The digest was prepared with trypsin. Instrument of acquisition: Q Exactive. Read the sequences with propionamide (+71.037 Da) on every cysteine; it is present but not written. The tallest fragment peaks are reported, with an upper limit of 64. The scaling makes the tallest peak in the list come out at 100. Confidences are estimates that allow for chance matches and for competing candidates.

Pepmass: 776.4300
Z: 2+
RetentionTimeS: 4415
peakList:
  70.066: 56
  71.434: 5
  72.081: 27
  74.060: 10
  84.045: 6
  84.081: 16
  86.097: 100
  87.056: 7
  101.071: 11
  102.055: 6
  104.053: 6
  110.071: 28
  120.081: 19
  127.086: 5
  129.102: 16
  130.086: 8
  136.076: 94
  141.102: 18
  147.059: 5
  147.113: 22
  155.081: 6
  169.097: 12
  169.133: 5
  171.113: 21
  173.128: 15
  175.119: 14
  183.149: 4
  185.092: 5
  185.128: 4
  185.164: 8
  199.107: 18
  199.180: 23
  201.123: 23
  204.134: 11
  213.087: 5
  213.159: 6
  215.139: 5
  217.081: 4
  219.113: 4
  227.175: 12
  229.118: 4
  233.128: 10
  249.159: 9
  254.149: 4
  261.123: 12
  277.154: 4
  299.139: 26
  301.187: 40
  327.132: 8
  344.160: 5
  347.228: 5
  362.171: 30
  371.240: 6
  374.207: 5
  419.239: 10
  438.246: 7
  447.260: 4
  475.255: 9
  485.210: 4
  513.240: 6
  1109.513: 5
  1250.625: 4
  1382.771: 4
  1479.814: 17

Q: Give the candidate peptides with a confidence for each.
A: TPYLGDVAVVVHPGK (almost certain, 99%)

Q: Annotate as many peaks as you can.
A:
86.097 immonium L/I
136.076 immonium Y
70.066 immonium P
301.187 y3
362.171 b3
110.071 immonium H
72.081 immonium V
147.113 y1
171.113 a2
199.107 b2
129.102 y1-H2O
84.081 immonium K-NH3
261.123 internal PY
204.134 y2
74.060 a1
233.128 internal PY-CO
249.159 internal YL-CO
475.255 b4
130.086 y1-NH3
438.246 y4
155.081 internal PG
344.160 b3-H2O
127.086 internal PG-CO
374.207 internal PYL
447.260 a4
277.154 internal YL

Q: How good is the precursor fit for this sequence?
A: The calculated value is m/z 776.4301, and the resulting error is -0.1 ppm.

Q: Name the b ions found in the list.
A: b2, b3 and b4.

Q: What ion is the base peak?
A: Peak at m/z 86.097, assigned immonium L/I: the immonium ion of leucine or isoleucine.

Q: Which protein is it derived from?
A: Dihydropyrimidinase-related protein 5 (DPYSL5, Q9BPU6), residues 490 to 504.